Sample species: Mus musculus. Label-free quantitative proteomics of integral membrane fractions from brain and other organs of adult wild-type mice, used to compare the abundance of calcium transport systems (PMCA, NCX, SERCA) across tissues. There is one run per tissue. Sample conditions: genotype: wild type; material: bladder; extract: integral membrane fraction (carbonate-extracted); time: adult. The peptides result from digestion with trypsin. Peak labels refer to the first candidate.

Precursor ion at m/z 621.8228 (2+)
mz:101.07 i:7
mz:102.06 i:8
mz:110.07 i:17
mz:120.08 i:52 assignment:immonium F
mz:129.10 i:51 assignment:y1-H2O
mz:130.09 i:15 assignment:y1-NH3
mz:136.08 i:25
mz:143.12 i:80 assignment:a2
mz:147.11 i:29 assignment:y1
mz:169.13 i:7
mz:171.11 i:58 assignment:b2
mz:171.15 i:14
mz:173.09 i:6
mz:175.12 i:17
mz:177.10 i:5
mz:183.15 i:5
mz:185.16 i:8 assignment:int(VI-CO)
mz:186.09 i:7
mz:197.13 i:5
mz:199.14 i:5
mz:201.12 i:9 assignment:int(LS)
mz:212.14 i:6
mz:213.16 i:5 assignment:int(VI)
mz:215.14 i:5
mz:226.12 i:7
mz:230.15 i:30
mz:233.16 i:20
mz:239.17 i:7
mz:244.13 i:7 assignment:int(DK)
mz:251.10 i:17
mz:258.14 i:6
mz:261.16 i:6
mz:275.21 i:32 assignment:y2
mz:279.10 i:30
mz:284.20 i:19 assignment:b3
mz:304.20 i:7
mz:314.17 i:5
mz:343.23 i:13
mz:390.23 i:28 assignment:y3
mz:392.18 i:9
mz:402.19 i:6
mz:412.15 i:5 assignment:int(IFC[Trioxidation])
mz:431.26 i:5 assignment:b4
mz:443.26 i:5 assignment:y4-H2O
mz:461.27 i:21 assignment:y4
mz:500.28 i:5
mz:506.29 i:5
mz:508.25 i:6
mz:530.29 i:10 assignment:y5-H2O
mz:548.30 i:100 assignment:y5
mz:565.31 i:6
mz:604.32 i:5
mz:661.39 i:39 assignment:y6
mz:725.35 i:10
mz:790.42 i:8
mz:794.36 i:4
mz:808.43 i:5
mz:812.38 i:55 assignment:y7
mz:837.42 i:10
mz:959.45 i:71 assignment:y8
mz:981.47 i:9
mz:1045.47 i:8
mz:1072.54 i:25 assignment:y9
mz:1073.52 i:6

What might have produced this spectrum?
- AVIFC[Trioxidation]LSADKK [probable]

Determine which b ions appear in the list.
b2, b3 and b4.

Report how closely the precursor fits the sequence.
Referenced to the computed m/z of 621.8236, the error is -1.2 ppm.